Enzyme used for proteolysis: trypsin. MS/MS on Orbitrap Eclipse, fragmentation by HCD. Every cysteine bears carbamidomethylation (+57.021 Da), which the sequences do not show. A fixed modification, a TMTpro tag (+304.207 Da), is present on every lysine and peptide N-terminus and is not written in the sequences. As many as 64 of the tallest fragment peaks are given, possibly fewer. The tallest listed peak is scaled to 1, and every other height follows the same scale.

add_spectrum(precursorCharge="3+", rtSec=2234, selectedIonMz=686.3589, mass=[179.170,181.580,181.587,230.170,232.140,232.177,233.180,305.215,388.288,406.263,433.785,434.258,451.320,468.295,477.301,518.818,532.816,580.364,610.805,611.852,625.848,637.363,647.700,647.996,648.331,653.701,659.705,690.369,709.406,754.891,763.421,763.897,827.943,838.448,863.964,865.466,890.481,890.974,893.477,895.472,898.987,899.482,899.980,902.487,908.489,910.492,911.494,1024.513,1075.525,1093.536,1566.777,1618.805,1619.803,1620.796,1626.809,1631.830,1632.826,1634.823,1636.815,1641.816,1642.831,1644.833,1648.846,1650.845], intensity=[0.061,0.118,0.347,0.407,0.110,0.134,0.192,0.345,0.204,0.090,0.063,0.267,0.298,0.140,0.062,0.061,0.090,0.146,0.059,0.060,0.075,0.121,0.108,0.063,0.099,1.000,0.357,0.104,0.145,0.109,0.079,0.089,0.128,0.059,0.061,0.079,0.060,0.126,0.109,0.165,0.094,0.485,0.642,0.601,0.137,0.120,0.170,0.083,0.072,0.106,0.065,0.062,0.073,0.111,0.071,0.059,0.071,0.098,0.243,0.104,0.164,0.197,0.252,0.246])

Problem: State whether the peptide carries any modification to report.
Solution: Yes. To be listed: phosphorylation on S3.

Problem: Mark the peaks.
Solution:
305.215 cleaved tag
406.263 a1
433.785 b2^2+
434.258 b1
451.320 y1
468.295 b3-H3PO4^2+
532.816 b4-H3PO4^2+
580.364 y2
625.848 b6-H3PO4^2+
653.701 precursor-H3PO4^3+
690.369 b7-H3PO4^2+
709.406 y3
754.891 b8-H3PO4^2+
763.421 y8-H3PO4^2+
838.448 y4
895.472 y5
1024.513 y6
1093.536 y7-H3PO4

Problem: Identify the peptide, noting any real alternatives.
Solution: EKS[Phospho]EGEEEK
Conf.: 99%
Alternatives: -

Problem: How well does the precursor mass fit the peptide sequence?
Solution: A theoretical m/z of 686.3588 puts the error at +0.1 ppm.

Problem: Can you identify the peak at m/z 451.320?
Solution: Ion y1 is the peak at m/z 451.320: the last residue (K), charge 1+.

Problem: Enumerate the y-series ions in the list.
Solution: y1, y2, y3, y4, y5 and y6.

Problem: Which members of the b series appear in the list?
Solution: b1 and b2.